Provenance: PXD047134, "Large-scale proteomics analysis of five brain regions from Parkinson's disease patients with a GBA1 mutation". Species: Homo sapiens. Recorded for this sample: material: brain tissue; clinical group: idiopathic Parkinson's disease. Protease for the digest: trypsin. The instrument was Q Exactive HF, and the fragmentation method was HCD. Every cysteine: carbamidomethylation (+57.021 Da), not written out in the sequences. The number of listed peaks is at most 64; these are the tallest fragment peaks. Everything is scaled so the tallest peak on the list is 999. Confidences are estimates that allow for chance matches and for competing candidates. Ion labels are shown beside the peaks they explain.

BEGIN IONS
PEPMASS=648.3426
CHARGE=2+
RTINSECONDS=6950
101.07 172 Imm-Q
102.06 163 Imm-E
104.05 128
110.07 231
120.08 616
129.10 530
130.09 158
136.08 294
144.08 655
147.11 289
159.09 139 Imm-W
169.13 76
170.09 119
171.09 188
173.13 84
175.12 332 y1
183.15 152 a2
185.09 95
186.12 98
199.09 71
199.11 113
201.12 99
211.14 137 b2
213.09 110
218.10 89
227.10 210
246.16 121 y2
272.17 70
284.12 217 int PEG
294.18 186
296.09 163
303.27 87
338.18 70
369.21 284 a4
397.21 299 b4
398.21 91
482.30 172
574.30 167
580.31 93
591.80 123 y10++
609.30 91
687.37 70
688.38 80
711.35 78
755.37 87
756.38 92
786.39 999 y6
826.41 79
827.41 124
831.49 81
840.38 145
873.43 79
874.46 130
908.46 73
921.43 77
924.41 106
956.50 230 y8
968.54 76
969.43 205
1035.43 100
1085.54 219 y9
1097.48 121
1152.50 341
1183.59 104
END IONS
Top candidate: LPEGIPEQWAR (very high, 99%)
Formula: C59H90N16O17 | Theoretical neutral mass: 1294.6670 Da | Precursor error: +2.8 ppm | Share of listed intensity explained: 32% | Bond coverage: 7 of 10 | Observed mass: 1294.671 Da | Residues whose order the peaks leave open: P6-W9